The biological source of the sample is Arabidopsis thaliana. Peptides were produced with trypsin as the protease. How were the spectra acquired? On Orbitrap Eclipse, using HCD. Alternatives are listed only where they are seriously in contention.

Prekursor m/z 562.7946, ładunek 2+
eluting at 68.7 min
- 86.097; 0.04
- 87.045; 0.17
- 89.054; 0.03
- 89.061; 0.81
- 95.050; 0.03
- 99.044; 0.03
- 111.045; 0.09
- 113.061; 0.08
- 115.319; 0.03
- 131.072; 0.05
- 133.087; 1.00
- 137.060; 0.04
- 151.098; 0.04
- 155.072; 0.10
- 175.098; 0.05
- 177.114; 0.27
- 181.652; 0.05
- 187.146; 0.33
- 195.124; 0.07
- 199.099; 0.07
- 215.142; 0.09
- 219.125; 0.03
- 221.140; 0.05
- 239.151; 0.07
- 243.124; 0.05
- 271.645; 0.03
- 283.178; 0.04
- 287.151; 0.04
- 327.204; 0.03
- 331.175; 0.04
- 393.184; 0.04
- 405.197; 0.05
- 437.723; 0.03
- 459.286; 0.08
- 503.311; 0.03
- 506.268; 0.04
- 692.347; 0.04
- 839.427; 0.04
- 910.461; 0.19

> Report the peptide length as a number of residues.
Length: 9 residues.

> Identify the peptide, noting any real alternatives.
TIAFWLMDK
Match confidence: 99%

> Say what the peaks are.
ion	m/z
imm. L/I	86.097
a2	187.146
b2	215.142
y3	393.184
y4	506.268
y5	692.347
y6	839.427
y7	910.461

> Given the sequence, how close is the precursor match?
Calculated m/z: 562.7941; error: +0.9 ppm.

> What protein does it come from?
1,4-alpha-glucan-branching enzyme 2-2, chloroplastic/amyloplastic (SBE2.2, Q9LZS3), residues 582 to 590; it is shared, with other genes numbering 6.

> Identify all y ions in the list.
y3, y4, y5, y6 and y7.

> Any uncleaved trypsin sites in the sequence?
None.